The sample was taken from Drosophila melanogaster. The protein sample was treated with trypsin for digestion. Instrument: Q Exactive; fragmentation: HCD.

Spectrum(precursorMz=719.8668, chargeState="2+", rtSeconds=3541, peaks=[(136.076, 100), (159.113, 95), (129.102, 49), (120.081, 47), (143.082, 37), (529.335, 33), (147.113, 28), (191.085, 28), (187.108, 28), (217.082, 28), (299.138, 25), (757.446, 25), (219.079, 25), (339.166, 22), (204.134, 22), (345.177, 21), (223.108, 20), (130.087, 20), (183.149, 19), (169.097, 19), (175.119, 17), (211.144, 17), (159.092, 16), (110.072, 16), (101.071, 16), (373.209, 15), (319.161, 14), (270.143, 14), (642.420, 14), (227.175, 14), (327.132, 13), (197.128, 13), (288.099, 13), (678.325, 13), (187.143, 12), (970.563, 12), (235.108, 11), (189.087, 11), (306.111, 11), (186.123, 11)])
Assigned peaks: 136.076 Imm-Y, 129.102 y1-H2O, 529.335 y5, 147.113 y1, 191.085 a2, 757.446 y7, 219.079 b2, 130.087 y1-NH3, 270.143 PTA internal, 642.420 y6, 288.099 b3-H2O, 970.563 y9, 306.111 b3
Suggested sequence: SMSYNVDLPTAIK 0.99
Modified residues: none | Molecular formula: C63H103N15O21S | Calculated monoisotopic mass: 1437.7174 Da | Bonds covered: 7 of 12 | Specificity: one end was not made by the enzyme | Stretches of unproven order: S1-M2, N5-V6, P9-I12